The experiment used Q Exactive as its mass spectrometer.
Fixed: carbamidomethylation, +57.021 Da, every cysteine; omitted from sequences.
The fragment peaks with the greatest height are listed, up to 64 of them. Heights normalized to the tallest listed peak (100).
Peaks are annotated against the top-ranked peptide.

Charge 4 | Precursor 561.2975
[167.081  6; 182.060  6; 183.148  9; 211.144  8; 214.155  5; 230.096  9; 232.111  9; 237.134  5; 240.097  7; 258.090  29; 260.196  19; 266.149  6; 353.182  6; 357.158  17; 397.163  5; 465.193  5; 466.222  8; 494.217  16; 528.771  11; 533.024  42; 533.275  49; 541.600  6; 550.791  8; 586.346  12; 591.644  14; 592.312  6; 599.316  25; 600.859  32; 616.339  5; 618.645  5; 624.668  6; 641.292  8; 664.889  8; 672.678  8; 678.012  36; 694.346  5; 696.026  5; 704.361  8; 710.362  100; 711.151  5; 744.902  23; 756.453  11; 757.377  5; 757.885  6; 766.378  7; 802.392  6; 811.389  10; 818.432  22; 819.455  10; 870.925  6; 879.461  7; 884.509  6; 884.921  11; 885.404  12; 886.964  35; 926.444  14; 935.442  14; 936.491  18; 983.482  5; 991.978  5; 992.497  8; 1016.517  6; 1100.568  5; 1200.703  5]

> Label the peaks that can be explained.
y2 +LK at 260.196, y10 at 1200.703, y10++ at 600.859, y11++ +Q at 664.889, y12++ +C at 744.902, y13++ +F at 818.432, y14++ +H at 886.964, y14+++ at 591.644, y15++ +V at 936.491, y15+++ at 624.668, y16++ +C at 1016.517, y16+++ at 678.012, y17+++ +P at 710.362, y17++++ at 533.024, b2 +LP at 211.144, b16++ at 991.978, b16-NH3++ at 983.482, a2 at 183.148, int(PC-CO) at 230.096, int(VH) at 237.134, int(PC) at 258.090, int(PCV) at 357.158, int(CVH) at 397.163, int(PCVH) at 494.217, int(PCVHF) at 641.292, y17++++ isotope at 533.275, b16++ isotope at 992.497

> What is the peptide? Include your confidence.
LPCVHFCQPQRPITFTLK [very high, 99%]